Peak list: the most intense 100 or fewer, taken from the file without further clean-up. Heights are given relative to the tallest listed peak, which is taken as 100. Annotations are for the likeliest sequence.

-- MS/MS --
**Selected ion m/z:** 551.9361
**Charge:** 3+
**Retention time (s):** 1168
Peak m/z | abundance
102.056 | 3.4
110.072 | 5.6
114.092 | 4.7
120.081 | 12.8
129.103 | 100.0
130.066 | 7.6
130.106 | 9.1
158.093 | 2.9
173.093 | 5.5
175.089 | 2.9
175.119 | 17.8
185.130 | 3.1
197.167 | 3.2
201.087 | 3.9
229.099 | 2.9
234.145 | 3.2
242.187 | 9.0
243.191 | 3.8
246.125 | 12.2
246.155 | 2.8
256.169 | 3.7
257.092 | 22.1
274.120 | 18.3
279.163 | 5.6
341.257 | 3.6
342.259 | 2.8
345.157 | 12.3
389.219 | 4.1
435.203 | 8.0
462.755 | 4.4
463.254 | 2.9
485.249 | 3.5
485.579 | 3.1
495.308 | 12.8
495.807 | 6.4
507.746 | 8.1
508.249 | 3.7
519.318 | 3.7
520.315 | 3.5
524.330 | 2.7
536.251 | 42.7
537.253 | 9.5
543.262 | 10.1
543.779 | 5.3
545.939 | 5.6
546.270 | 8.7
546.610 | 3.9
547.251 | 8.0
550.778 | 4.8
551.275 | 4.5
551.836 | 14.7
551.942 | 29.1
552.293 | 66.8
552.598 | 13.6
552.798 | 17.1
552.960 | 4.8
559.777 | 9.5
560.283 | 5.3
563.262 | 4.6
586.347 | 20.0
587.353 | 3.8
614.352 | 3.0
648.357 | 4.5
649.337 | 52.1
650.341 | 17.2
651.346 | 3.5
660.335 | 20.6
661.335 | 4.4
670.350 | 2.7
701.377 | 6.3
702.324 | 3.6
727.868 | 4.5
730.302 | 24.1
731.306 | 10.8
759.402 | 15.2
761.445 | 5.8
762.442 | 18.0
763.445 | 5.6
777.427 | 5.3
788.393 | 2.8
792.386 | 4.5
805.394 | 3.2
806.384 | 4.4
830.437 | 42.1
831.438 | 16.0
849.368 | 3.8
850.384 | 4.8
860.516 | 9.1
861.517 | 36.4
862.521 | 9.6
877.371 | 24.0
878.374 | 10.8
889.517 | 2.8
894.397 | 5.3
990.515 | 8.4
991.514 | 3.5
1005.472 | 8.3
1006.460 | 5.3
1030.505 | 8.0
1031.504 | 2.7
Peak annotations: 175.119 (y1 +R), 435.203 (y3 +ME), 536.251 (y4 +T), 649.337 (y5 +L), 777.427 (y6 +K), 389.219 (y6++), 462.755 (y7++ +F), 201.087 (b2 +AE), 730.302 (b6), 877.371 (b7 +F), 1005.472 (b8 +K), 559.777 (b9++ +L), 158.093 (y1-NH3), 173.093 (a2), 102.056 (E immonium), 120.081 (F immonium), 463.254 (y7++ isotope), 537.253 (y4 isotope), 560.283 (b9++ isotope), 650.341 (y5 isotope), 651.346 (y5 2nd isotope), 731.306 (b6 isotope), 878.374 (b7 isotope)
Putative peptide: AEDREEFKLTMER, 0.99
PTMs: none
Error: +2.2 ppm
Explained intensity: 27%
Cleavages seen: 7 of 12
Measured neutral mass: 1652.786 Da
Another precursor seems to contribute: LKVLEATLSK (2+), giving 234.145 (y2), 242.187 (b2), 341.257 (b3), 519.318 (y5), 648.357 (y6), 761.445 (y7), 860.516 (y8)

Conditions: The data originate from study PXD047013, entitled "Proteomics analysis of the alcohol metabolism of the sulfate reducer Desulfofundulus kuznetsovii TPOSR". Sample organism: Desulfofundulus sp. TPOSR. The proteins underwent trypsin digestion. Measured on Orbitrap Exploris 480 (HCD).